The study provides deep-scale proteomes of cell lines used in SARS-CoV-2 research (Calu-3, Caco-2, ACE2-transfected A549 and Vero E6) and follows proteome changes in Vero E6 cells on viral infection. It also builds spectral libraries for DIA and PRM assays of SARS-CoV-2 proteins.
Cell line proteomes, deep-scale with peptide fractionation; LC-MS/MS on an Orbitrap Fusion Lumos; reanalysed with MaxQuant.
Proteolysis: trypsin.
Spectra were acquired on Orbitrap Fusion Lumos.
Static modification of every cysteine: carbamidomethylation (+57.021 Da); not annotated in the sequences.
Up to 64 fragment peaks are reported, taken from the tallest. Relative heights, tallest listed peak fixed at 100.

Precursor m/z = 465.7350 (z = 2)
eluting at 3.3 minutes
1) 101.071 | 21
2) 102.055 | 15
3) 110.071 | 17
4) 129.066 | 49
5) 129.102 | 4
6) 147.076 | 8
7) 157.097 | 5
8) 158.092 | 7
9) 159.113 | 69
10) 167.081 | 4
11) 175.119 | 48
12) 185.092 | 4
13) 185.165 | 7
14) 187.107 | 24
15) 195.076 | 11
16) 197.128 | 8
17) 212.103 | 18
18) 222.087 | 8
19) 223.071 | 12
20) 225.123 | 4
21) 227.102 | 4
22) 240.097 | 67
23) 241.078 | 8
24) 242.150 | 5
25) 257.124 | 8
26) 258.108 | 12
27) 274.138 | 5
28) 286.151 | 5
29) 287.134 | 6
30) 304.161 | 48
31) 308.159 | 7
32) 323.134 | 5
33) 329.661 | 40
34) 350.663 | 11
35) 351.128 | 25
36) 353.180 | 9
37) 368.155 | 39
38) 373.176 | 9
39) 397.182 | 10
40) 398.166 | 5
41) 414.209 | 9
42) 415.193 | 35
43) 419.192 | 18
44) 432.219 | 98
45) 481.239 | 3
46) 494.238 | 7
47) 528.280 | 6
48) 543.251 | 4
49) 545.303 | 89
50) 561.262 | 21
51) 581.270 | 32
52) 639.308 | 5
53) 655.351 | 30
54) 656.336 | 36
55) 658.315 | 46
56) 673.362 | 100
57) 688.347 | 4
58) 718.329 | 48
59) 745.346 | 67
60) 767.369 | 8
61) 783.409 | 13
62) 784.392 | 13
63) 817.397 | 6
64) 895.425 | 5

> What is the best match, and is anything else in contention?
* EQQLQER (0.99)

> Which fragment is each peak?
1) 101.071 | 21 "Imm-Q"
2) 102.055 | 15 "a1+"
3) 110.071 | 17 "?"
4) 129.066 | 49 "?"
5) 129.102 | 4 "?"
6) 147.076 | 8 "?"
7) 157.097 | 5 "?"
8) 158.092 | 7 "y1-NH3+"
9) 159.113 | 69 "?"
10) 167.081 | 4 "?"
11) 175.119 | 48 "y1+"
12) 185.092 | 4 "?"
13) 185.165 | 7 "?"
14) 187.107 | 24 "?"
15) 195.076 | 11 "?"
16) 197.128 | 8 "?"
17) 212.103 | 18 "?"
18) 222.087 | 8 "?"
19) 223.071 | 12 "?"
20) 225.123 | 4 "?"
21) 227.102 | 4 "?"
22) 240.097 | 67 "b2-H2O+"
23) 241.078 | 8 "b2-NH3+"
24) 242.150 | 5 "int. QL"
25) 257.124 | 8 "int. QQ"
26) 258.108 | 12 "b2+"
27) 274.138 | 5 "?"
28) 286.151 | 5 "y2-H2O+"
29) 287.134 | 6 "y2-NH3+"
30) 304.161 | 48 "y2+"
31) 308.159 | 7 "?"
32) 323.134 | 5 "?"
33) 329.661 | 40 "?"
34) 350.663 | 11 "?"
35) 351.128 | 25 "?"
36) 353.180 | 9 "?"
37) 368.155 | 39 "b3-H2O+"
38) 373.176 | 9 "?"
39) 397.182 | 10 "?"
40) 398.166 | 5 "?"
41) 414.209 | 9 "y3-H2O+"
42) 415.193 | 35 "y3-NH3+"
43) 419.192 | 18 "?"
44) 432.219 | 98 "y3+"
45) 481.239 | 3 "b4-H2O+"
46) 494.238 | 7 "?"
47) 528.280 | 6 "y4-NH3+"
48) 543.251 | 4 "?"
49) 545.303 | 89 "y4+"
50) 561.262 | 21 "?"
51) 581.270 | 32 "?"
52) 639.308 | 5 "?"
53) 655.351 | 30 "y5-H2O+"
54) 656.336 | 36 "y5-NH3+"
55) 658.315 | 46 "?"
56) 673.362 | 100 "y5+"
57) 688.347 | 4 "?"
58) 718.329 | 48 "?"
59) 745.346 | 67 "?"
60) 767.369 | 8 "?"
61) 783.409 | 13 "y6-H2O+"
62) 784.392 | 13 "y6-NH3+"
63) 817.397 | 6 "?"
64) 895.425 | 5 "?"
Likely also present: IVHSSMTR (2+), giving y4+ 494.238, y5+ 581.270, y6+ 718.329, y7+ 817.397